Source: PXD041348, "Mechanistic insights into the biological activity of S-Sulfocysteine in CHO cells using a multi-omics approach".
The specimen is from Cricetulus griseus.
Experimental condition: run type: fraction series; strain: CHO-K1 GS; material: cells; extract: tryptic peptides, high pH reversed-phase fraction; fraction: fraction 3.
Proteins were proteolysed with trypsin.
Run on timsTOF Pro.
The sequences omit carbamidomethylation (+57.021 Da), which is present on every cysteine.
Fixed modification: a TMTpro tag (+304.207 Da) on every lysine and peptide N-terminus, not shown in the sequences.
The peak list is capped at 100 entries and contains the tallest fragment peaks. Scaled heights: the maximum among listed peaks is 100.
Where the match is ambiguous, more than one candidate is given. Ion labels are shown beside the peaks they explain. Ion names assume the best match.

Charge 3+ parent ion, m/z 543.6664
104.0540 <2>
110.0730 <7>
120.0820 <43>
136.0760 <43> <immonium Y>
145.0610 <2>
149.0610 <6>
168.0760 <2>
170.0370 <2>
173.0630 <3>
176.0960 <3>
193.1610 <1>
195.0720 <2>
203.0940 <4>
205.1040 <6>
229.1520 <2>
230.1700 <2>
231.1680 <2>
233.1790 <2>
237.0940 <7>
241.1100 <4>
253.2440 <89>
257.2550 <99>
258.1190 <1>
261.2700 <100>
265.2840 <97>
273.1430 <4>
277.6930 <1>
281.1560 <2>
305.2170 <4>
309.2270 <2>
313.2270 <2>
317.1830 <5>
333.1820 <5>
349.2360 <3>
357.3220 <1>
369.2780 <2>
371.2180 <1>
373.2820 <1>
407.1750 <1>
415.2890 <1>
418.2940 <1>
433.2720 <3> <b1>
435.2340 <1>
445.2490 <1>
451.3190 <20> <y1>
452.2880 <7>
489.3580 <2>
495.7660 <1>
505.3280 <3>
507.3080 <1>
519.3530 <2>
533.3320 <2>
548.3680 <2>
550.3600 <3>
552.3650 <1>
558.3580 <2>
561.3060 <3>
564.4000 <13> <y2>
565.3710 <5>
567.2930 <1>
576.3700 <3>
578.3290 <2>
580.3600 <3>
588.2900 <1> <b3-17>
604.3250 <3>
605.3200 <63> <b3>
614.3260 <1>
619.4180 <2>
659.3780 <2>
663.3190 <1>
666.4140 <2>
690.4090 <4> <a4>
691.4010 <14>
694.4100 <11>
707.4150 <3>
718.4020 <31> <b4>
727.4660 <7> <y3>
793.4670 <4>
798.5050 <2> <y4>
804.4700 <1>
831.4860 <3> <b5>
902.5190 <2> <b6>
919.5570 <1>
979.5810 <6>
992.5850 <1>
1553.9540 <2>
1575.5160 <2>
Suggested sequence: QGDIIAYLK
ID confidence: confident
Mods: only the fixed ones
Molecular formula: C63[13C]14H127N13[15N]4O20
Calculated monoisotopic mass: 1627.9794 Da
Measured neutral mass: 1627.977 Da
Order taken from the database: G2-D3